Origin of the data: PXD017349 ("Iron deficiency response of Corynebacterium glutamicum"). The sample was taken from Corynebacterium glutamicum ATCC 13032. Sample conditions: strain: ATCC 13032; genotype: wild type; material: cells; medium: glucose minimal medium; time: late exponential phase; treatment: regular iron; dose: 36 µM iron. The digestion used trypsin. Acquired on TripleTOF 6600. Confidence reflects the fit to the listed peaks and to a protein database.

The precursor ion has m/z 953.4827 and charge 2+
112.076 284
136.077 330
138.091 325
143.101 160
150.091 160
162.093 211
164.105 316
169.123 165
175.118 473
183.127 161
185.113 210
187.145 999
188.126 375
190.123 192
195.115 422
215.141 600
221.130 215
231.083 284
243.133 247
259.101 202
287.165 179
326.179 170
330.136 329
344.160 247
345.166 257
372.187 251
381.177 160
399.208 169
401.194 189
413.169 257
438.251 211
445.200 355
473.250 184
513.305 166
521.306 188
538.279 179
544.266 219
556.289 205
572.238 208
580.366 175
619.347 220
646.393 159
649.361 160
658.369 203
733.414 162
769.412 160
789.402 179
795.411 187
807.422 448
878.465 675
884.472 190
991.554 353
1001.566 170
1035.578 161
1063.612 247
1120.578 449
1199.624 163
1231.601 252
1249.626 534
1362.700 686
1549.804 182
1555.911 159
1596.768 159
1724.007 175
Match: TIDDVIEEIATSTLTER, high, 99%
PTMs: none
Formula: C80H136N20O33
Bond coverage: 10 of 16
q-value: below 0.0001
Observed mass: 1904.951 Da
Order not shown by the fragments: T1-I2, T11-S12, T13-E16
Peak annotations:
m/z 175.118: y_1+
m/z 187.145: a_2+
m/z 215.141: b_2+
m/z 445.200: b_4+
m/z 544.266: b_5+
m/z 619.347: y_5+
m/z 789.402: y_7-H2O+
m/z 807.422: y_7+
m/z 878.465: y_8+
m/z 991.554: y_9+
m/z 1120.578: y_10+
m/z 1231.601: y_11-H2O+
m/z 1249.626: y_11+
m/z 1362.700: y_12+